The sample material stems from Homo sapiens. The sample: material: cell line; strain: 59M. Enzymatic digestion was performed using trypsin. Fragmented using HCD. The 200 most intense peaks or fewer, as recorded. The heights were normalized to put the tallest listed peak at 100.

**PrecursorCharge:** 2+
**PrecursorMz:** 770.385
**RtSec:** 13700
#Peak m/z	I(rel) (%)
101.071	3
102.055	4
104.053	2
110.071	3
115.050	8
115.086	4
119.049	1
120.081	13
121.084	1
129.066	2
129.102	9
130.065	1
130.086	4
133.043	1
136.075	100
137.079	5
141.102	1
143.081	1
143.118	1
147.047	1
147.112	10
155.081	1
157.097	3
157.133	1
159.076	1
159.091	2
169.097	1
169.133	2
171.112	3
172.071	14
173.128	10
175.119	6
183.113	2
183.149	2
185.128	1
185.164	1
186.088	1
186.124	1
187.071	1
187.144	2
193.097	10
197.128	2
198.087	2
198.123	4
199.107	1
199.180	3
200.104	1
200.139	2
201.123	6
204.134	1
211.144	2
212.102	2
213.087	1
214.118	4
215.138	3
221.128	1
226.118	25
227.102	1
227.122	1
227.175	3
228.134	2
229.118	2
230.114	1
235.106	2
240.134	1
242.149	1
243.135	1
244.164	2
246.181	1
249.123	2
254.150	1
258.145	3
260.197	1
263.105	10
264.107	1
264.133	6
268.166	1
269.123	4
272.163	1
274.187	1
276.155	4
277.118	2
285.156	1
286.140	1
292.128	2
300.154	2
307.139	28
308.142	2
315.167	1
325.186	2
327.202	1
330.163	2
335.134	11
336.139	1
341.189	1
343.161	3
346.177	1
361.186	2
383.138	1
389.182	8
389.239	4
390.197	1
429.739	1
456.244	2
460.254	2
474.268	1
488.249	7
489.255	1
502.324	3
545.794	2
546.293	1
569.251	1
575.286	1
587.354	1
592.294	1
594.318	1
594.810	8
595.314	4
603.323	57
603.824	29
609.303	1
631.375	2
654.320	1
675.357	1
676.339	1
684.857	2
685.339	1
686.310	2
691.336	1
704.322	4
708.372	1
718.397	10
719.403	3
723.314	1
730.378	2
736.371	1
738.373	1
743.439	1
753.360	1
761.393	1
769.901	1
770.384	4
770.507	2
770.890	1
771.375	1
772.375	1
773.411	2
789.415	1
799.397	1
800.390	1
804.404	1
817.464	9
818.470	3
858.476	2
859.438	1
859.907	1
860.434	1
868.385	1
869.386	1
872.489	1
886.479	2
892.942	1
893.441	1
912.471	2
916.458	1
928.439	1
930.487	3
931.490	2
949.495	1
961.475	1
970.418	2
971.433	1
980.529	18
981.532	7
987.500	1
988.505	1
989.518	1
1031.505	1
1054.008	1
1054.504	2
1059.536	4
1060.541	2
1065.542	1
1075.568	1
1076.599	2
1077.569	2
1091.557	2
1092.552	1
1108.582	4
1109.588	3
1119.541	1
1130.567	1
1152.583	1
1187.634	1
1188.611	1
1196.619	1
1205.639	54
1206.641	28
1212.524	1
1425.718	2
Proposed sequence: (+43.01)-AGYPQYVSEILEK
Match confidence: 99%
Calculated monoisotopic mass: 1538.7617 Da; Share of listed intensity explained: 68%; Bonds covered: 11 of 12; Protein: Leucine-rich PPR motif-containing protein, mitochondrial (LRPPRC, P42704); Residues: 315-327; Species: Homo sapiens; Neutral mass: 1538.755 Da
What each peak is: [(101.071, "imm Q"), (102.055, "imm E"), (115.050, "b(1)"), (129.102, "y(1)-H2O"), (130.086, "y(1)-NH3"), (136.075, "imm Y"), (137.079, "imm Y isotope"), (147.112, "y(1)"), (172.071, "b(2)"), (198.123, "PQ-CO internal"), (199.180, "IL-CO internal"), (215.138, "EI-CO internal"), (226.118, "PQ internal"), (227.122, "PQ internal isotope"), (227.175, "IL internal"), (243.135, "EI internal"), (258.145, "y(2)-H2O"), (264.133, "QY-CO internal"), (276.155, "y(2)"), (292.128, "QY internal"), (307.139, "a(3)"), (308.142, "a(3) isotope"), (330.163, "SEI internal"), (335.134, "b(3)"), (336.139, "b(3) isotope"), (389.182, "YPQ internal"), (389.239, "y(3)"), (488.249, "PQYV internal"), (489.255, "PQYV internal isotope"), (502.324, "y(4)"), (545.794, "y(9)-H2O 2+"), (546.293, "y(9)-H2O 2+ isotope"), (575.286, "PQYVS internal"), (594.318, "y(10)-H2O 2+"), (594.810, "y(10)-NH3 2+"), (595.314, "y(10)-NH3 2+ isotope"), (603.323, "y(10) 2+"), (603.824, "y(10) 2+ isotope"), (676.339, "y(11)-NH3 2+"), (684.857, "y(11) 2+"), (704.322, "PQYVSE internal"), (718.397, "y(6)"), (719.403, "y(6) isotope"), (723.314, "b(6)"), (770.384, "p 2+"), (770.890, "p 2+ isotope"), (817.464, "y(7)"), (818.470, "y(7) isotope"), (980.529, "y(8)"), (981.532, "y(8) isotope"), (1091.557, "y(9)-NH3"), (1092.552, "y(9)-NH3 isotope"), (1108.582, "y(9)"), (1109.588, "y(9) isotope"), (1187.634, "y(10)-H2O"), (1188.611, "y(10)-NH3"), (1205.639, "y(10)"), (1206.641, "y(10) isotope"), (1425.718, "y(12)")]